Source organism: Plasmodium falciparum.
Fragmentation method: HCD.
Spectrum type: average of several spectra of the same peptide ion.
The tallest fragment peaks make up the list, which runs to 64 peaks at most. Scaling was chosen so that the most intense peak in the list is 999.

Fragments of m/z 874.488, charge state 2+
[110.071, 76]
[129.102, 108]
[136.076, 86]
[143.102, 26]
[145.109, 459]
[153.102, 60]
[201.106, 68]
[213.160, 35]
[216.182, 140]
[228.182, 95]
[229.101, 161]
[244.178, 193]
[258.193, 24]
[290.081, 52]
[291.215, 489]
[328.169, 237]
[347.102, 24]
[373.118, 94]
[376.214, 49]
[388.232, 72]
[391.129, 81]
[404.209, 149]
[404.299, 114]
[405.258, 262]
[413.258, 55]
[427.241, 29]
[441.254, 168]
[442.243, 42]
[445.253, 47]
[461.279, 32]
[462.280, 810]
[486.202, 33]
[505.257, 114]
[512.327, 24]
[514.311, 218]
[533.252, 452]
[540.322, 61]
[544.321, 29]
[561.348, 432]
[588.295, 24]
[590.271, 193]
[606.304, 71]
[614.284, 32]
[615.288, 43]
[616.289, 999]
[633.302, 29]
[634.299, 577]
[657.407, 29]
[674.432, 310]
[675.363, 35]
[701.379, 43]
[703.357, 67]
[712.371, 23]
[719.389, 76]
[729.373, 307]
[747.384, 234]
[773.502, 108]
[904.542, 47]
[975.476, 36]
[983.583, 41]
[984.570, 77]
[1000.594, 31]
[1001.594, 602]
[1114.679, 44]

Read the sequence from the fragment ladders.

Since the precursor at m/z 874.488 has charge 2+, its neutral mass is 1746.961 Da.

Here is the y series, read from the C-terminus and starting from water plus a proton (19.018):
y1 291.215: +272.197 = K(+144.10)
y2 405.258: +114.043 = N
y3 462.280: +57.022 = G
y4 561.348: +99.068 = V
y5 674.432: +113.084 = L/I
y6 773.502: +99.070 = V
y7 904.542: +131.040 = M
y8 1001.594: +97.052 = P
y9 1114.679: +113.085 = L/I
Delta (MH+ - last y): 633.29 = a stretch that the mass alone does not identify

The b series goes from the N-terminus, and its starting value is a proton (1.007):
b1 244.178: +243.171 = V with the terminal +144.10
b? 404.209: +160.031 = maybe C + G; order not shown
b? 533.252: +129.043 = E
b? 634.299: +101.047 = T
b? 747.384: +113.085 = L/I
b? 975.476: +228.092 = maybe D + L/I, or E + V, or M + P, or N + N; order not shown

Combined: (itraq4)-V[160.031]ETLPMVLVGNK(itraq4). These steps give only the mass of each gap. Each L may be isoleucine.

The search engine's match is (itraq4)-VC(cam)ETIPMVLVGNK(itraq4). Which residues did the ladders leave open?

160.031 Da is C(cam), whose residues add up to 160.031.
The whole peptide comes to 1746.962 Da, against 1746.961 measured.

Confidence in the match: 99%
Labelled peaks: tag ion at 145.11, internal PM-CO at 201.11, internal VL at 213.16, a1 at 216.18, internal PM at 229.10, b1 at 244.18, internal C(cam)E at 290.08, y1 at 291.22, internal PMV at 328.17, internal C(cam)ET-H2O at 373.12, a2 at 376.21, y2-NH3 at 388.23, internal C(cam)ET at 391.13, b2 at 404.21, y2 at 405.26, internal IPMV at 441.25, y3-NH3 at 445.25, y3 at 462.28, a3 at 505.26, b3 at 533.25, internal PMVLV at 540.32, y4-NH3 at 544.32, y4 at 561.35, a4 at 606.30, b4-H2O at 616.29, b4 at 634.30, y5-NH3 at 657.41, y5 at 674.43, a5 at 719.39, b5-H2O at 729.37, b5 at 747.38, y6 at 773.50, y7 at 904.54, b7 at 975.48, y8-NH3 at 984.57, y8 at 1001.59, y9 at 1114.68